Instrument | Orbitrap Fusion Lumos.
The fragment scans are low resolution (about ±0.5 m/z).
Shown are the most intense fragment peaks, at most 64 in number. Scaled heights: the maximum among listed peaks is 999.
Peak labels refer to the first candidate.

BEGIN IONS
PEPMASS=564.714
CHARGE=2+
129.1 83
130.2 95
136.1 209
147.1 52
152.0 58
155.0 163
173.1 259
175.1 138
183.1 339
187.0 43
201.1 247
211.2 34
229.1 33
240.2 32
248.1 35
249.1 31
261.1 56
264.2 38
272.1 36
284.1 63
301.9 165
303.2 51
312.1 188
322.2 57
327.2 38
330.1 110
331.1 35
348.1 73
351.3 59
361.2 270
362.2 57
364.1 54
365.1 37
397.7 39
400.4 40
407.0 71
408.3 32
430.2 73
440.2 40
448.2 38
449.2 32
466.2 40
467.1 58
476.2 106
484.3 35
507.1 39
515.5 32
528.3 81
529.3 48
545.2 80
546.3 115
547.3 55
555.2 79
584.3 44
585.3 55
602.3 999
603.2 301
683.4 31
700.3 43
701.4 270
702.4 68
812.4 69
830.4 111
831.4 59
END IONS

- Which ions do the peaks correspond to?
  175.1	y1+ +R
361.2	y3+ +GE
476.2	y4+ +D
700.3	y6+ +GS(+79.97)
201.1	b2+ +EA
330.1	b3+ +E
545.2	y5-H3PO4+
602.3	y6-H3PO4+
301.9	y6-H3PO4++
701.4	y7-H3PO4+
830.4	y8-H3PO4+
183.1	b2-H2O+
312.1	b3-H2O+
555.2	b6-H3PO4+
173.1	a2+
362.2	y3+ 13C
603.2	y6-H3PO4+ 13C
702.4	y7-H3PO4+ 13C
831.4	y8-H3PO4+ 13C

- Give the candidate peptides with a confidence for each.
  1. EAEVGS(+79.97)DGER: firm